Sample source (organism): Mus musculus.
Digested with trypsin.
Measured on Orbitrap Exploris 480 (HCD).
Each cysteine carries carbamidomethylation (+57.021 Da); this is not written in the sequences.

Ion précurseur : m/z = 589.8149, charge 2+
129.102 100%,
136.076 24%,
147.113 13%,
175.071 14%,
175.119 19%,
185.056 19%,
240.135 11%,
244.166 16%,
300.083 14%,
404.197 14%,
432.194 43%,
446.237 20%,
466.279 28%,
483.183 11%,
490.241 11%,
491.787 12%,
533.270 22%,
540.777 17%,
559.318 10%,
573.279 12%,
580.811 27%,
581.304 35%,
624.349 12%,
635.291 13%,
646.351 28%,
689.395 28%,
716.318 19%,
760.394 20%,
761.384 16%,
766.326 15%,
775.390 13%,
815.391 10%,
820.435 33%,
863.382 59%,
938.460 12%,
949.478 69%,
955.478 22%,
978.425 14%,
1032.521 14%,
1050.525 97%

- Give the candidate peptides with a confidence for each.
  KTEMTQAITR, almost certain

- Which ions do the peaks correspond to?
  {"y1": 175.119, "y6": 689.395, "y7": 820.435, "y8": 949.478, "y9": 1050.525, "y9-H2O": 1032.521, "precursor-H2O²⁺": 580.811, "precursor-NH3²⁺": 581.304, "int MTQA": 432.194}
Another precursor seems to contribute: GGDGMNSIGGGQK/2 at m/z 589.27, with y1 147.113, y5 446.237, y6 559.318, y7 646.351, y8 760.394